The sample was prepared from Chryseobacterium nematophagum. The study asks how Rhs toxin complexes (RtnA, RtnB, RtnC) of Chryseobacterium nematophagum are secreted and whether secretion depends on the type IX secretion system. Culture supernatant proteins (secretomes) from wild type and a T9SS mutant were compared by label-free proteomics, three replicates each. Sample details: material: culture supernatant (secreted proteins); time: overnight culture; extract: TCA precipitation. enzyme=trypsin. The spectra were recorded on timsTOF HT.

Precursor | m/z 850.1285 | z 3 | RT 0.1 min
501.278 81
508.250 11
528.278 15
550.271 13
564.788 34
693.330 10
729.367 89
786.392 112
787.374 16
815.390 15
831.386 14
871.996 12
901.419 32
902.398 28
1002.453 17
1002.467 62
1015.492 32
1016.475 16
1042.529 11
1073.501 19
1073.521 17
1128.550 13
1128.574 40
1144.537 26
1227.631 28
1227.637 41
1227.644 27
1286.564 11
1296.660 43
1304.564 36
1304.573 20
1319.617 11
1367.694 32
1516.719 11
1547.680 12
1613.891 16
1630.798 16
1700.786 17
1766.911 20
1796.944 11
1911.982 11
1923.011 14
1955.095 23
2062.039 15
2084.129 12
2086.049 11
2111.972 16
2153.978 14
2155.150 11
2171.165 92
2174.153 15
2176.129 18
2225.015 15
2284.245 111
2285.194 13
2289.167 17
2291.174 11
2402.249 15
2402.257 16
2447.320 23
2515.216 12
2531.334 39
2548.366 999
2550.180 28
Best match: TYISENVKVEGELRSEVQLNIK (high)
Modified residues: none
Elemental formula: C111H186N30O38
Calculated monoisotopic mass: 2547.3544 Da
Share of listed intensity explained: 50%
Bonds covered: 9 of 21
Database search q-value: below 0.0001
Protein match: Small ribosomal subunit protein uS13 (rpsM, A0A3M7LHV1)
Protein's organism: Chryseobacterium nematophagum
Observed mass: 2547.364 Da
Assigned peaks: y14 = 1613.891, y17 = 1955.095, y18 = 2084.129, y19 = 2171.165, y20 = 2284.245, y21 = 2447.320, b18 = 2062.039, b20 = 2289.167, b21 = 2402.257, p = 2548.366